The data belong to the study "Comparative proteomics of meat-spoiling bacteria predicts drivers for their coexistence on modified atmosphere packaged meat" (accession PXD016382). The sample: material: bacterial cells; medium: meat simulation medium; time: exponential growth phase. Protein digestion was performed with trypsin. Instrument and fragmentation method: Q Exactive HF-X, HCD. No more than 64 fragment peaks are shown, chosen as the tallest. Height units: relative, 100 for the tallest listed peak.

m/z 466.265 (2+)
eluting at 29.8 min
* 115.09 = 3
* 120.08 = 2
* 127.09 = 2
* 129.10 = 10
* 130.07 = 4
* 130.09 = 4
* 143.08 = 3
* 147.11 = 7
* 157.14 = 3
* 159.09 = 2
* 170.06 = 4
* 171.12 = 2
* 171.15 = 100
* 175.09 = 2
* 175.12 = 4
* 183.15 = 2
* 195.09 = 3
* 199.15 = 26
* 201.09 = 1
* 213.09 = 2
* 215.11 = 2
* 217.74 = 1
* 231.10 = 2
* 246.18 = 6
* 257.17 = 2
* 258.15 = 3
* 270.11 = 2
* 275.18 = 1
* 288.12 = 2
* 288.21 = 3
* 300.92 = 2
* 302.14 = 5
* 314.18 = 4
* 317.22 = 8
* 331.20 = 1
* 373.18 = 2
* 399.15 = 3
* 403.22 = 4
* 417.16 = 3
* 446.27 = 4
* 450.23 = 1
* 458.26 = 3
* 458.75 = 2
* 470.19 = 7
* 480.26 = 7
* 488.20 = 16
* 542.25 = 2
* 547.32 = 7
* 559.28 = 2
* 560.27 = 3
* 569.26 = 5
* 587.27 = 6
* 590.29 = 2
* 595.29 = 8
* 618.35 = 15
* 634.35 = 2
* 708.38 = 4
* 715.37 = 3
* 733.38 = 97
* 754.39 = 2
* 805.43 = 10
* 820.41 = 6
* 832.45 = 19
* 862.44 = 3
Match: VVDATEAVK
Reliability: 0.99
Calculated monoisotopic mass: 930.5022 Da; Intensity explained: 70%; Bond coverage: 8 of 8; Neutral mass: 930.515 Da
What each peak is:
* 115.09 = 3 "unassigned"
* 120.08 = 2 "unassigned"
* 127.09 = 2 "unassigned"
* 129.10 = 10 "y1-H2O"
* 130.07 = 4 "unassigned"
* 130.09 = 4 "y1-NH3"
* 143.08 = 3 "unassigned"
* 147.11 = 7 "y1"
* 157.14 = 3 "unassigned"
* 159.09 = 2 "unassigned"
* 170.06 = 4 "unassigned"
* 171.12 = 2 "AV internal"
* 171.15 = 100 "a2"
* 175.09 = 2 "unassigned"
* 175.12 = 4 "unassigned"
* 183.15 = 2 "unassigned"
* 195.09 = 3 "unassigned"
* 199.15 = 26 "b2"
* 201.09 = 1 "EA internal"
* 213.09 = 2 "TE-H2O internal"
* 215.11 = 2 "VD internal"
* 217.74 = 1 "unassigned"
* 231.10 = 2 "TE internal"
* 246.18 = 6 "y2"
* 257.17 = 2 "unassigned"
* 258.15 = 3 "unassigned"
* 270.11 = 2 "DAT-H2O internal"
* 275.18 = 1 "unassigned"
* 288.12 = 2 "DAT internal"
* 288.21 = 3 "unassigned"
* 300.92 = 2 "unassigned"
* 302.14 = 5 "ATE internal"
* 314.18 = 4 "b3"
* 317.22 = 8 "y3"
* 331.20 = 1 "unassigned"
* 373.18 = 2 "ATEA internal"
* 399.15 = 3 "unassigned"
* 403.22 = 4 "unassigned"
* 417.16 = 3 "unassigned"
* 446.27 = 4 "y4"
* 450.23 = 1 "unassigned"
* 458.26 = 3 "unassigned"
* 458.75 = 2 "unassigned"
* 470.19 = 7 "unassigned"
* 480.26 = 7 "unassigned"
* 488.20 = 16 "unassigned"
* 542.25 = 2 "unassigned"
* 547.32 = 7 "y5"
* 559.28 = 2 "unassigned"
* 560.27 = 3 "unassigned"
* 569.26 = 5 "unassigned"
* 587.27 = 6 "unassigned"
* 590.29 = 2 "unassigned"
* 595.29 = 8 "unassigned"
* 618.35 = 15 "y6"
* 634.35 = 2 "unassigned"
* 708.38 = 4 "unassigned"
* 715.37 = 3 "y7-H2O"
* 733.38 = 97 "y7"
* 754.39 = 2 "unassigned"
* 805.43 = 10 "unassigned"
* 820.41 = 6 "unassigned"
* 832.45 = 19 "y8"
* 862.44 = 3 "unassigned"